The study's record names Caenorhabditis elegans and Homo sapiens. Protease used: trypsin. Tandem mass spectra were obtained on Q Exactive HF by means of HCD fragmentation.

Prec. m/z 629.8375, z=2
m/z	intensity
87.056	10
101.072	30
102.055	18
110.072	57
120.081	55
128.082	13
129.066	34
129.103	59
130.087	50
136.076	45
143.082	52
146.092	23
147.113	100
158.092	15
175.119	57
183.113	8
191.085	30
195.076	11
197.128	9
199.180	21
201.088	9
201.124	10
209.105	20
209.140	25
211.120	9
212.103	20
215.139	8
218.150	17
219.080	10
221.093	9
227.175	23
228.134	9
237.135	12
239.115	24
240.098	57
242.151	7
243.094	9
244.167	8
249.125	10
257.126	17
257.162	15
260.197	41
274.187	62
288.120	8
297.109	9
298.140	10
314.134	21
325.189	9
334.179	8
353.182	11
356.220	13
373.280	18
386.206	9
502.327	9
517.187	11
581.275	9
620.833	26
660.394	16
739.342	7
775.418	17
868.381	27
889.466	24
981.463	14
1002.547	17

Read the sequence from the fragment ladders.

A neutral mass of 1257.660 Da follows from the precursor at m/z 629.8375 with charge 2+.

Beginning at water plus a proton (19.018), read the y ions from the C-terminus:
y1 147.113: +128.095 = K
y2 260.197: +113.084 = L/I
y3 373.280: +113.083 = L/I
y4 502.327: +129.047 = E
y6 660.394: +158.067 = perhaps A + S, or G + T (order unknown)
y7 775.418: +115.024 = D
y8 889.466: +114.048 = N
y9 1002.547: +113.081 = L/I
From the final y ion to the whole peptide (MH+): 256.12 = possibly Q + Q

What the steps support is {256.12}LND{158.067}ELLK; they leave the rest open. Mass does not tell L from I, so L stands for either.

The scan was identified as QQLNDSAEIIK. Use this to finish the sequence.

256.12: QQ, 256.117 by calculation
158.067: SA, 158.069 by calculation
The peptide's calculated mass is 1257.656 Da.

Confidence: almost certain
Peak assignments: 147.113 = y1; 129.103 = y1-H2O; 240.098 = b2-NH3; 130.087 = y1-NH3; 260.197 = y2; 101.072 = a1; 868.381 = b8-H2O; 620.833 = precursor-H2O 2+; 889.466 = y8; 239.115 = b2-H2O; 102.055 = immonium E; 373.280 = y3; 257.126 = b2; 775.418 = y7; 1002.547 = y9; 660.394 = y6; 981.463 = b9-H2O; 356.220 = int. EII; 353.182 = b3-NH3; 87.056 = immonium N; 581.275 = b5-H2O; 502.327 = y4; 288.120 = int. SAE; 739.342 = b7-H2O